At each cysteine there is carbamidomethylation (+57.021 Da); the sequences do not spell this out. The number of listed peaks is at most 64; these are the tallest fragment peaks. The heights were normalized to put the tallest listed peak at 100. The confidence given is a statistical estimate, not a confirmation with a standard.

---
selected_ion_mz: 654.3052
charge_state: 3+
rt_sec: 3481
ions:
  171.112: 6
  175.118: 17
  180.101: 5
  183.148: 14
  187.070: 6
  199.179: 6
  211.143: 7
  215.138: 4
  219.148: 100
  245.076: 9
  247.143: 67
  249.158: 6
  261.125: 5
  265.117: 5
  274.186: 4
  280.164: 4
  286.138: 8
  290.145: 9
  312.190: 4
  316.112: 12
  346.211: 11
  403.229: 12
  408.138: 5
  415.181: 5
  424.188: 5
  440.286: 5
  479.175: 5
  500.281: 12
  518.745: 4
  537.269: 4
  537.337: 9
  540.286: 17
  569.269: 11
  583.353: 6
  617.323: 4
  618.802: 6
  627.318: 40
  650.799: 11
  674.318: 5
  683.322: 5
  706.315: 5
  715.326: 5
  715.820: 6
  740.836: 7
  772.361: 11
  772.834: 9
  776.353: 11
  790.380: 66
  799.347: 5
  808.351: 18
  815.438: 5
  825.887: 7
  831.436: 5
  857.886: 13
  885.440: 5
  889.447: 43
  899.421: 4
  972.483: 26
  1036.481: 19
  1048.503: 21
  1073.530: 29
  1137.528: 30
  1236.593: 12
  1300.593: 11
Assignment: VFVADEYTM[Oxidation]VYSHIDR (prob. 0.99)
Chemical formula: C88H129N21O28S
Calculated monoisotopic mass: 1959.9037 Da
Error: -5.0 ppm
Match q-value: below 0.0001
Assignments:
internal-VA	171.112
y1	175.118
internal-AD	187.070
a2	219.148
internal-DE	245.076
b2	247.143
internal-YT	265.117
internal-VAD	286.138
y2	290.145
internal-ADE	316.112
b3	346.211
y3	403.229
internal-DEY	408.138
internal-VADE	415.181
internal-ADEY	479.175
y8^2	518.745
y9-CH4SO^2	537.269
y4	540.286
y9^2	569.269
y10-CH4SO^2	618.802
y5	627.318
y10^2	650.799
y11-CH4SO^2	683.322
y11-H2O^2	706.315
y11^2	715.326
y12-CH4SO^2	740.836
y12^2	772.834
y13-CH4SO^2	776.353
y6	790.380
y13-H2O^2	799.347
y13^2	808.351
y14-CH4SO^2	825.887
y14^2	857.886
y7	889.447
y8-CH4SO	972.483
y8	1036.481
y9-CH4SO	1073.530
y9	1137.528
y10-CH4SO	1236.593
y10	1300.593

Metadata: For digestion, trypsin was used. Spectra from Orbitrap Fusion Lumos, fragmentation method HCD.